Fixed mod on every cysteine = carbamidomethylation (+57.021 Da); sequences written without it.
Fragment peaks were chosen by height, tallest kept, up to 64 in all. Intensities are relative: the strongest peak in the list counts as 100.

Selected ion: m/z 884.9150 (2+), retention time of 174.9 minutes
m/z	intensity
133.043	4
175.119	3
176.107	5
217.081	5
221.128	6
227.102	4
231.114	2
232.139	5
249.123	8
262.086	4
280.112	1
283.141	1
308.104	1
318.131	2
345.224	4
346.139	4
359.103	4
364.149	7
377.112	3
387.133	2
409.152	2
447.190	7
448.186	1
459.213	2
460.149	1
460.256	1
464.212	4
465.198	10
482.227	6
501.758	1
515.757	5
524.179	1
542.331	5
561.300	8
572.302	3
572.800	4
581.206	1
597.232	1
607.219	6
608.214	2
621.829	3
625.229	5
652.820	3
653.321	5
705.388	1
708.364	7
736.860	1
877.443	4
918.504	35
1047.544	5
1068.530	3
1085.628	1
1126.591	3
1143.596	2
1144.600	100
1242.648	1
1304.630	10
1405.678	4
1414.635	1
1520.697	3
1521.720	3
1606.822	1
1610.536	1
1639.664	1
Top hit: FTDTCPEPLFSELGR, 99%
Mods: only the fixed ones; From protein: Syntaxin-binding protein 2 (STXBP2, Q15833); Species: Homo sapiens; Neutral mass: 1767.815 Da; Residues whose order the peaks leave open: F1-T2, P8-L9, S11-E12
Identified fragments: 175.119 [y1], 232.139 [y2], 345.224 [y3], 561.300 [y5], 708.364 [y6], 918.504 [y8], 1047.544 [y9], 1144.600 [y10], 572.800 [y10^2], 1304.630 [y11], 652.820 [y11^2], 1405.678 [y12], 1520.697 [y13], 249.123 [b2], 364.149 [b3], 465.198 [b4], 625.229 [b5], 1126.591 [y10-18], 231.114 [b2-18], 346.139 [b3-18], 447.190 [b4-18], 607.219 [b5-18], 221.128 [a2], 597.232 [a5], 217.081 [int(TD)], 227.102 [int(PE)], 262.086 [int(TC)], 318.131 [int(TDT)], 359.103 [int(DTC-18)], 377.112 [int(DTC)], 387.133 [int(CPE)], 133.043 [imm C(cam)]

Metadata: Taxonomy: Homo sapiens. The sample: material: peripheral blood mononuclear cell nuclear extract; treatment: none (nuclear proteome); extract: nuclear extract, FASP digest; method: label-free, SAX fractionation; fraction: SAX pH 5. Ions fragmented via HCD.